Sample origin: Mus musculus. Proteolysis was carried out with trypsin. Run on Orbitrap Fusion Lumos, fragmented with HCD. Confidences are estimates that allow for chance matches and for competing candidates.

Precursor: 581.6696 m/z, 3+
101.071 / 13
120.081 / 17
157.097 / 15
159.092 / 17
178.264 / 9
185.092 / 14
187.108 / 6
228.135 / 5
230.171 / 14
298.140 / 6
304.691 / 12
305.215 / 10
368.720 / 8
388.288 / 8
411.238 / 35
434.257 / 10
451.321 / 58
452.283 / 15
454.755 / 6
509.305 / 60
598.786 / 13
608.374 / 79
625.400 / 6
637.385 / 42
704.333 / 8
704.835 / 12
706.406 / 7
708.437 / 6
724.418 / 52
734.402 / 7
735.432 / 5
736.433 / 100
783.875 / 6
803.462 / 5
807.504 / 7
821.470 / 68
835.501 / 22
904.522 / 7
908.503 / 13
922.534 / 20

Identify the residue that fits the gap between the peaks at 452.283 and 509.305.
Spacing 57.022 -> glycine (G), residue mass 57.021.

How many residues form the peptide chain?
It contains 11 residues.

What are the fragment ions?
y1 at 451.321 | y3 at 637.385 | y4 at 724.418 | y5 at 821.470 | y5^2+ at 411.238 | y6 at 908.503 | y6^2+ at 454.755 | b1 at 452.283 | b2 at 509.305 | b3 at 608.374 | b4 at 736.433 | b5 at 835.501 | b6 at 922.534 | y4-18 at 706.406 | y5-18 at 803.462 | b6-18 at 904.522 | a4 at 708.437 | a5 at 807.504 | internal GV at 157.097 | internal SP at 185.092 | internal VS at 187.108 | internal VQ at 228.135 | imm Q at 101.071 | imm F at 120.081 | cleaved tag at 305.215

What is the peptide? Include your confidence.
1. [+304.2071]-FGVQVSPSGEK[+304.2071] (almost certain)

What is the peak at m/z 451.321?
The ion observed at m/z 451.321 is y1. It represents the last residue (K), charge 1+.